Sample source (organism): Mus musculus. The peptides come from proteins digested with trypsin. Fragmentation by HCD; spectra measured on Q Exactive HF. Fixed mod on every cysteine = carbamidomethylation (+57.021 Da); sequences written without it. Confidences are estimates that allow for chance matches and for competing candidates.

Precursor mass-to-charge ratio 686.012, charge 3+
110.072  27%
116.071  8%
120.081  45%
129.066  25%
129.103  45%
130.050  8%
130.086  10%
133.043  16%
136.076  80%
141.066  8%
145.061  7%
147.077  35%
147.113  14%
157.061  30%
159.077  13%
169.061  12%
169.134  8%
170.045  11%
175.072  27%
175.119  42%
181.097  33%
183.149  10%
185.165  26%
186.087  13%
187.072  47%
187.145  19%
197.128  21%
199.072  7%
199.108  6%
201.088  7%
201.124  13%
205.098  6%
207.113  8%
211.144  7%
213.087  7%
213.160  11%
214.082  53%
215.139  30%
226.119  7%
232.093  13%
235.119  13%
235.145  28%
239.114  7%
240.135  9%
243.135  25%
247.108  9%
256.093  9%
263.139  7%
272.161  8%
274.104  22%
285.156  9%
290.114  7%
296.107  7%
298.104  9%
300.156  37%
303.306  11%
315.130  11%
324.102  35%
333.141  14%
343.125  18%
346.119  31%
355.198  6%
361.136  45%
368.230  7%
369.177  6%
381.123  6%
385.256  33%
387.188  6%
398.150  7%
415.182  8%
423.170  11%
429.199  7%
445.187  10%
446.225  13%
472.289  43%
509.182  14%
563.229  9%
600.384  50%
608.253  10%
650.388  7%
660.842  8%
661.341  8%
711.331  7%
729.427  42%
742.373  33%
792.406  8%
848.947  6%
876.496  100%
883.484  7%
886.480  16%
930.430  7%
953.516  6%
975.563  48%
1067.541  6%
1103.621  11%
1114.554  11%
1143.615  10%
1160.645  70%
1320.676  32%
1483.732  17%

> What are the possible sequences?
  SSGEIVYCGQVFEKSPLR | 99%

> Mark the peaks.
y1 175.119, y3 385.256, y4 472.289, y5 600.384, y6 729.427, y7 876.496, y8 975.563, y9 1103.621, y10 1160.645, y11 1320.676, y11(2+) 660.842, y12 1483.732, y12(2+) 742.373, b2 175.072, b3 232.093, b4 361.136, y3-NH3 368.230, y10-NH3 1143.615, b2-H2O 157.061, b3-H2O 214.082, b4-H2O 343.125, a2 147.077, a4 333.141, int(SG) 145.061, int(GE-CO) 159.077, int(GE-H2O) 169.061, int(PL-CO) 183.149, int(IV-CO) 185.165, int(GQ) 186.087, int(GE) 187.072, int(PL) 211.144, int(IV) 213.160, int(EI-CO) 215.139, int(VY-CO) 235.145, int(EI) 243.135, int(SGE-H2O) 256.093, int(VY) 263.139, int(SGE) 274.104, int(GQV) 285.156, int(YC-CO) 296.107, int(GEI) 300.156, int(YC) 324.102, int(CGQ) 346.119, int(YCG) 381.123, int(SGEI) 387.188, int(VYC) 423.170, int(CGQV) 445.187, int(YCGQ) 509.182, imm F 120.081, imm C(cam) 133.043, imm Y 136.076, y11(2+)+i 661.341

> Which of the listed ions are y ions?
y1, y3, y4, y5, y6, y7, y8, y9, y10, y11 and y12.